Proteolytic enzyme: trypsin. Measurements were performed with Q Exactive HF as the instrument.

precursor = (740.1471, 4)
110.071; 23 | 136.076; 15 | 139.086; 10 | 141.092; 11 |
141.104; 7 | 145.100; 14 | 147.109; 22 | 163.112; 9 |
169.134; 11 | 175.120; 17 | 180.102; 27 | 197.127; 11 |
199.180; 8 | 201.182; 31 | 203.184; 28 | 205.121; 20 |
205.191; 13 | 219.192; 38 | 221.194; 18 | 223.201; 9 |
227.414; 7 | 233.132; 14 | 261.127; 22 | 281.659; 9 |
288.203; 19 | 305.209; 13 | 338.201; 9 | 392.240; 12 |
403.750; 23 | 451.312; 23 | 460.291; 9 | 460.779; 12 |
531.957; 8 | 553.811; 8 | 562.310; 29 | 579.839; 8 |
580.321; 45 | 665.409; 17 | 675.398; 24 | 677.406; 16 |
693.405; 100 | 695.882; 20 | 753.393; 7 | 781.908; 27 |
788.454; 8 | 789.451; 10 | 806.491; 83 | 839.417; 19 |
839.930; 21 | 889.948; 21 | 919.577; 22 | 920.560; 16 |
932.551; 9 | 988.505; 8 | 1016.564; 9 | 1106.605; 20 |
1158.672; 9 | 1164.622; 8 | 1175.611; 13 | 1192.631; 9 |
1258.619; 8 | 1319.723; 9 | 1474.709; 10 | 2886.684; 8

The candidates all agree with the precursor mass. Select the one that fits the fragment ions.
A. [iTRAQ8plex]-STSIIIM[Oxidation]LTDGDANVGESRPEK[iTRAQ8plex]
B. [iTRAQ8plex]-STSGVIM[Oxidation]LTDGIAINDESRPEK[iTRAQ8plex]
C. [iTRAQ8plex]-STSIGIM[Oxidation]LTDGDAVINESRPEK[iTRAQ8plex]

[iTRAQ8plex]-STSIIIM[Oxidation]LTDGDANVGESRPEK[iTRAQ8plex] (A).

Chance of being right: 99%
Matched peaks: 233.132 int. IM[Oxidation]-CO, 261.127 int. IM[Oxidation], 305.209 tag ion, 392.240 b1+, 451.312 y1+, 460.779 y5++, 553.811 y7++, 562.310 b3-H2O+, 580.321 b3+, 665.409 a4+, 675.398 b4-H2O+, 677.406 y3+, 693.405 b4+, 695.882 y10++, 753.393 y11++, 781.908 y12++, 806.491 b5+, 839.417 y13++, 889.948 y14++, 919.577 b6+, 920.560 y5+, 1106.605 y7+, 1319.723 y9+